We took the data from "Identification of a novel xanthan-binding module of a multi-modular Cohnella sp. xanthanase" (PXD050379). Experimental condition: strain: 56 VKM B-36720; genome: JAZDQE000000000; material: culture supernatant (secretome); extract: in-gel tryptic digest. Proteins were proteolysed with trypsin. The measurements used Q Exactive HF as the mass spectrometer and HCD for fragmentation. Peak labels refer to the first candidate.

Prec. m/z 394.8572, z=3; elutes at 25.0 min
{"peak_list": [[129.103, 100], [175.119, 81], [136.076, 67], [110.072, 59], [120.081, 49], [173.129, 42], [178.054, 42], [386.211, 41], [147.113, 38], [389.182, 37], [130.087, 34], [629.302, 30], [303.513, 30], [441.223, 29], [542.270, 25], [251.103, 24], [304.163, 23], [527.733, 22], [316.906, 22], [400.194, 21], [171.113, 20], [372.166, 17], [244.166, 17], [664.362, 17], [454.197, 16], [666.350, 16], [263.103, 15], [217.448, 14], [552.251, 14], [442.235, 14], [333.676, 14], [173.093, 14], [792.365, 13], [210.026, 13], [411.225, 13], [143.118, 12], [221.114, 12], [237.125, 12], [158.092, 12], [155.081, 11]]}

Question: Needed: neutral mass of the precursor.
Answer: It comes to 1181.550 Da, via (m/z − 1.00728) × 3.

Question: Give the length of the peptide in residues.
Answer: The peptide is 9 residues long.

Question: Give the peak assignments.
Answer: y1 +R at 175.119, y2 +E at 304.163, y3 +H at 441.223, y3^2 at 221.114, y4 +T at 542.270, y5 +S at 629.302, y6 +Y at 792.365, y7^2 +D at 454.197, y8^2 +F at 527.733, y1-NH3 at 158.092, parent-NH3^3 at 389.182, internal YS at 251.103, internal FD at 263.103, Imm-H at 110.072, Imm-F at 120.081, Imm-Y at 136.076

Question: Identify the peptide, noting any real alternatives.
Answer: KFDYSTHER
Assignment confidence: near certain
Other candidates: none found

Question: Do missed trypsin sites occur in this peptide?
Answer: 1 altogether: after K1.